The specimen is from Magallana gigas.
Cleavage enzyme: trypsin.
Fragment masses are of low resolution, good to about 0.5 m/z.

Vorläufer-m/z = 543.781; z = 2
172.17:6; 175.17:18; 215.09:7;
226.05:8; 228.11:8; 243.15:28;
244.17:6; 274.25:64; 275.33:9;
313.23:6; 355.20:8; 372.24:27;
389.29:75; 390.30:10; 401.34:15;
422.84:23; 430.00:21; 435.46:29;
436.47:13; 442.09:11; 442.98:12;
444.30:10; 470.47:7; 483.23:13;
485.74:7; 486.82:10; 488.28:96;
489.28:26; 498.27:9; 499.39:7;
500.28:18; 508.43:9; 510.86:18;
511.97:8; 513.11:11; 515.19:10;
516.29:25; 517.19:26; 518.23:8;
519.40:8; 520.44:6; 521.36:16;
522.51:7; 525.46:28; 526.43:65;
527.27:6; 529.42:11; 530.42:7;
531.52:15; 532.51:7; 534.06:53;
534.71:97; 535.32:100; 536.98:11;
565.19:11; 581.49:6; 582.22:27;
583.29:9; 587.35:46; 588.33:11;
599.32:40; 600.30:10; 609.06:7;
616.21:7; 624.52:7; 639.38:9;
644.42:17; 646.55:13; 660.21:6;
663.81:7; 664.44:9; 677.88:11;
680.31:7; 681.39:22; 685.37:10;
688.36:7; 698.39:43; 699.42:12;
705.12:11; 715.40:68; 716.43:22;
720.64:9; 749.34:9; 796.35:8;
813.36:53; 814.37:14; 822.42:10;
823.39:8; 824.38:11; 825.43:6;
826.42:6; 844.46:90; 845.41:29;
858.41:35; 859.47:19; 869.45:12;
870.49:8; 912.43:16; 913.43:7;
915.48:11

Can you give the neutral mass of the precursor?
1085.547 Da [(m/z − 1.00728) × 2].

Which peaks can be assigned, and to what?
  534.71 precursor-H2O++
  488.28 y4
  844.46 y7
  389.29 y3
  715.40 y6
  274.25 y2
  813.36 b8
  587.35 y5
  698.39 b7
  599.32 b6
  845.41 y7 isotope
  243.15 b3
  372.24 b4
  489.28 y4 isotope
  422.84 y7++
  716.43 y6 isotope
  681.39 b7-NH3
  175.17 y1
  500.28 b5
  912.43 b9
  814.37 b8 isotope
  483.23 b5-NH3
  699.42 b7 isotope
  915.48 y8
  588.33 y5 isotope
  486.82 y9++
  600.30 b6 isotope
  390.30 y3 isotope
  226.05 b3-NH3
  796.35 b8-NH3
  355.20 b4-NH3
  215.09 a3
  913.43 b9 isotope
  680.31 b7-H2O
  172.17 b2

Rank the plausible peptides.
#1 NGAEQVVDVR (99%)

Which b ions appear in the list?
b2, b3, b4, b5, b6, b7, b8 and b9.

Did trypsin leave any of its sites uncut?
There are none.

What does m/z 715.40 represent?
m/z: 715.40 | Ion: y6 | Description: the last 6 residues (QVVDVR), charge 1+